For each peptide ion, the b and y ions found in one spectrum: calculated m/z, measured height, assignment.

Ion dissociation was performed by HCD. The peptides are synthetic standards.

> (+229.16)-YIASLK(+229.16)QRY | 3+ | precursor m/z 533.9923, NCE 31
182.081, 9 = y1
338.182, 3 = y2
393.234, 18 = b1
412.253, 3 = y4^2+
466.241, 5 = y3
468.795, 3 = y5^2+
506.318, 20 = b2
512.311, 5 = y6^2+
547.830, 14 = y7^2+
567.868, 100 = b6^2+
577.355, 26 = b3
604.372, 49 = y8^2+
631.897, 55 = b7^2+
664.387, 33 = b4
777.471, 5 = b5
936.583, 4 = y5
1094.652, 4 = y7

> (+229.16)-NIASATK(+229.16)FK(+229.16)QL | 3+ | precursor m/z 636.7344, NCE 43
132.102, 3 = y1
344.213, 100 = b1
457.297, 44 = b2
528.334, 35 = b3
561.376, 6 = y5^2+
572.858, 14 = b7^2+
611.900, 4 = y6^2+
615.366, 22 = b4
617.418, 21 = y3
646.392, 7 = b8^2+
647.418, 5 = y7^2+
686.403, 14 = b5
690.934, 11 = y8^2+
726.453, 17 = y9^2+
764.487, 21 = y4
782.995, 7 = y10^2+
787.451, 12 = b6
1121.745, 4 = y5
1380.861, 3 = y8
1451.899, 2 = y9

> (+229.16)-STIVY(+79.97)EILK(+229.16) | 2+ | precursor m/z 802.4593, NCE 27
317.202, 22 = b1
376.276, 100 = y1
418.250, 38 = b2
489.360, 31 = y2
531.334, 40 = b3
602.444, 13 = y3
630.402, 24 = b4
731.486, 10 = y4
873.432, 8 = b5
974.516, 18 = y5
1002.475, 16 = b6
1073.584, 34 = y6
1115.559, 20 = b7
1186.669, 17 = y7
1228.643, 27 = b8
1287.716, 10 = y8

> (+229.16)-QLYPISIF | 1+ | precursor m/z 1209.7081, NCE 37
358.229, 100 = b1
471.313, 95 = b2
576.339, 1 = y5
634.376, 62 = b3
731.429, 6 = b4
844.513, 8 = b5
931.545, 5 = b6

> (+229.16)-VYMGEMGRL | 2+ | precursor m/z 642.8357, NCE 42
132.102, 8 = y1
288.203, 9 = y2
329.239, 100 = b1
345.224, 8 = y3
476.265, 47 = y4
492.302, 71 = b2
577.288, 7 = b8^2+
623.342, 36 = b3
662.329, 19 = y6
793.370, 19 = y7
809.406, 95 = b5
940.447, 16 = b6
956.433, 43 = y8
997.468, 16 = b7

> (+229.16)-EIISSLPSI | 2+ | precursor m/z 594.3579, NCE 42
132.102, 7 = y1
219.134, 46 = y2
316.187, 78 = y3
359.213, 69 = b1
472.297, 100 = b2
585.381, 62 = b3
672.413, 76 = b4
759.445, 78 = b5
872.529, 8 = b6